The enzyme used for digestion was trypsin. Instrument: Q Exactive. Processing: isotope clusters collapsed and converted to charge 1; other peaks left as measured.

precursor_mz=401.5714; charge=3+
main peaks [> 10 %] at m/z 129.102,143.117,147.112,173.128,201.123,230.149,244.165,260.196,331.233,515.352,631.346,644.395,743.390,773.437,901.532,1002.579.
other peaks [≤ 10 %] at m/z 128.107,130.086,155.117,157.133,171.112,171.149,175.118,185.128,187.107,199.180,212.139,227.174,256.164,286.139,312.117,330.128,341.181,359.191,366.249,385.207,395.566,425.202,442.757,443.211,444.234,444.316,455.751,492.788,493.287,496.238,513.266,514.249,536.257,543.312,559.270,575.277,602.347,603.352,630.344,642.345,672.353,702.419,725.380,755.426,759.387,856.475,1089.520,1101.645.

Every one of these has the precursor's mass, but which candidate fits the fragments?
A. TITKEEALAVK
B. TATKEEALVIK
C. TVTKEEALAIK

Select C (TVTKEEALAIK). Counting the matched b and y ions gives 2 for A, 3 for B and 12 for C.

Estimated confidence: very strong, 99%
Identified fragments: y_1-H2O = 129.102, y_1-NH3 = 130.086, y_1 = 147.112, int. AL-CO = 157.133, a_2 = 173.128, int. AL = 185.128, b_2 = 201.123, int. TK-H2O = 212.139, int. TK = 230.149, int. ALA = 256.164, y_2 = 260.196, int. EEA-H2O = 312.117, int. EEA = 330.128, y_3 = 331.233, int. TKE-H2O = 341.181, int. TKE = 359.191, int. EALA = 385.207, parent-H2O+++ = 395.566, y_8-NH3++ = 442.757, int. EEAL = 443.211, y_4 = 444.316, y_9-H2O++ = 492.788, y_9-H2O++ M+1 = 493.287, y_5 = 515.352, y_6 = 644.395, y_7-H2O = 755.426, b_7 = 759.387, y_7 = 773.437, y_8 = 901.532, y_9 = 1002.579, y_10 = 1101.645